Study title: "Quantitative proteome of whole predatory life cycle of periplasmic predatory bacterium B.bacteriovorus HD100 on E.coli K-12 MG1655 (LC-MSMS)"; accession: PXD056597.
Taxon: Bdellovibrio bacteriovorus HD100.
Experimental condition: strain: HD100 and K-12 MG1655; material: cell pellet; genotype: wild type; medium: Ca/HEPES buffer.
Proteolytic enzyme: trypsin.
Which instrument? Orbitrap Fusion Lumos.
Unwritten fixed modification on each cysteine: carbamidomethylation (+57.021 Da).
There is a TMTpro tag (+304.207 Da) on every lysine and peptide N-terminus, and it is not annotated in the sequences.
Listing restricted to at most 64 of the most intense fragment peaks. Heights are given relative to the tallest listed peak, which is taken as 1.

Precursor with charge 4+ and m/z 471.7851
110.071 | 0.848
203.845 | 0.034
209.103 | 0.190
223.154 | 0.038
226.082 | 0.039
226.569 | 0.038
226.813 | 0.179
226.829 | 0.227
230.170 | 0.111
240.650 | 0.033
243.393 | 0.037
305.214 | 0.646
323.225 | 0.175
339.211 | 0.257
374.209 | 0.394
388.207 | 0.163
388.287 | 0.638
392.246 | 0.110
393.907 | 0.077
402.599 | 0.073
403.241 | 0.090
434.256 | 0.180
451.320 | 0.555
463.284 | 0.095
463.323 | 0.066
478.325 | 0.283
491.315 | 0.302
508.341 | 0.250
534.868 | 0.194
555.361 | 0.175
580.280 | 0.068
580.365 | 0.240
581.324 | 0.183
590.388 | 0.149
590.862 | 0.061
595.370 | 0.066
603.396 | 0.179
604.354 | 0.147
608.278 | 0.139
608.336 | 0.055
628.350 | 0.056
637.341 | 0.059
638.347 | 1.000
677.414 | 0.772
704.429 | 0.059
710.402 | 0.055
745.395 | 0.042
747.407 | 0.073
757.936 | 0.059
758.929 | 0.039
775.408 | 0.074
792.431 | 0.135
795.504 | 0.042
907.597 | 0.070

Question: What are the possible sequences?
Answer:
  EFGHKPEK (0.99)

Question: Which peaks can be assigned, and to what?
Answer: 451.320 [y1], 580.365 [y2], 677.414 [y3], 339.211 [y3²⁺], 555.361 [y4²⁺], 434.256 [b1], 581.324 [b2], 638.347 [b3], 775.408 [b4], 388.207 [b4²⁺], 604.354 [b5²⁺], 403.241 [b5³⁺], 747.407 [a4], 110.071 [imm. H], 305.214 [intact tag]

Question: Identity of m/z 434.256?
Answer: m/z 434.256 is assigned as b1, that is, the first residue (E), charge 1+.